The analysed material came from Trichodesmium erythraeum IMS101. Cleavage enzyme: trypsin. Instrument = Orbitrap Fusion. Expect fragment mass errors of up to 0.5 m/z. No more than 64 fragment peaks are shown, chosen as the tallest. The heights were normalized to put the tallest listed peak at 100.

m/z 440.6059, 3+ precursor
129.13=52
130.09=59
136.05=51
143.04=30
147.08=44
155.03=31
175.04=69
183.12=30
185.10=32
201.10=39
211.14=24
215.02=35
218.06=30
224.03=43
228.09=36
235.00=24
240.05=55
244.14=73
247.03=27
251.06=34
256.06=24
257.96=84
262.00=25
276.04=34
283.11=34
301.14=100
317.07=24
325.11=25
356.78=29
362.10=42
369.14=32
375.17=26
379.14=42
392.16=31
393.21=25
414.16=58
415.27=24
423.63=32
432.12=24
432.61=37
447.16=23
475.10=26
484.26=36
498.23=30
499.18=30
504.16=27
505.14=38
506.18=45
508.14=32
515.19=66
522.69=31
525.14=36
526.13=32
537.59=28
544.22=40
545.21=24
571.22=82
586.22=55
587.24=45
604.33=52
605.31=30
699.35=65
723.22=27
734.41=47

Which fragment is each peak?
y1+	147.08
y2+	244.14
y3+	301.14
y4+	414.16
y5+	515.19
y6+	586.22
y7+	699.35
b3+	379.14
b6+	734.41
y3-H2O+	283.11

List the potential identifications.
KLHLELATIGPK (prob. 99%)